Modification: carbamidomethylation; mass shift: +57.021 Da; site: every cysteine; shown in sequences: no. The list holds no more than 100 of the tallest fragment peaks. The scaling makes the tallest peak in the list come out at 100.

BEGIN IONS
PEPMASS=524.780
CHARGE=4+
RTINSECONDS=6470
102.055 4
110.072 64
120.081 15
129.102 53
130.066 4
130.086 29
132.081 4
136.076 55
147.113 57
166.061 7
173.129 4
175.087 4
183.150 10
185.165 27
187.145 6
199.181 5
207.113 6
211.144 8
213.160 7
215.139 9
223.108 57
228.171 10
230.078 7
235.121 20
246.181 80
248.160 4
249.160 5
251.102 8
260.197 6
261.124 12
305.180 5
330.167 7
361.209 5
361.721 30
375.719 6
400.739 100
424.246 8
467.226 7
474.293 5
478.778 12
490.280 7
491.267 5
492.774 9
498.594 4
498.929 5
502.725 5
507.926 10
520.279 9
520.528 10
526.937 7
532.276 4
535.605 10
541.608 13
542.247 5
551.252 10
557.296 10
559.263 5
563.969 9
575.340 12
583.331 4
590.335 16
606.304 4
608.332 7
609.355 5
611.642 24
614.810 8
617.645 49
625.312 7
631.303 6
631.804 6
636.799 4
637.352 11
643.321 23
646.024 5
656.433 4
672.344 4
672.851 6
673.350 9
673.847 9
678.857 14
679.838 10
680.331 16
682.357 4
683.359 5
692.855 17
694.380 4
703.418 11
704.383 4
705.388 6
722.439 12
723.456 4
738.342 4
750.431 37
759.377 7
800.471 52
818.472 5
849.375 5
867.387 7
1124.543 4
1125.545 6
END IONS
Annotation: 147.113 y1 +K | 246.181 y2 +V | 361.209 y3 +D | 474.293 y4 +I | 575.340 y5 +T | 625.312 y11++ | 490.280 b4 | 637.352 b5 +F | 750.431 b6 +I | 375.719 b6++ | 424.246 b7++ +P | 492.774 b8++ +H | 557.296 b9++ +E | 614.810 b10++ +N[+0.9840] | 643.321 b11++ +G | 692.855 b12++ +V | 507.926 b13+++ +H | 541.608 b14+++ +T | 617.645 b16+++ +ID | 129.102 y1-H2O | 130.086 y1-NH3 | 228.171 y2-H2O | 207.113 a2 | 609.355 a5 | 722.439 a6 | 520.279 precursor-H2O++++ | 520.528 precursor-NH3++++ | 183.150 IP-CO internal | 187.145 TI-CO internal | 211.144 IP internal | 215.139 TI internal | 235.121 PH internal | 330.167 TID internal | 467.226 HTID internal | 102.055 Imm-E | 110.072 Imm-H | 120.081 Imm-F | 136.076 Imm-Y
Rank 1: YAVRFIPHEN[+0.9840]GVHTIDVK, 0.99
Mods: deamidation on N10; Calculated monoisotopic mass: 2095.0851 Da; Species: Homo sapiens; Precursor neutral mass: 2095.091 Da; Stretches of unproven order: Y1-R4

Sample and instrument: The sample analysed here came from Homo sapiens. Recorded for this sample: method: Q Exactive, LC-MS/MS. Digestion: trypsin. Frag. method: HCD.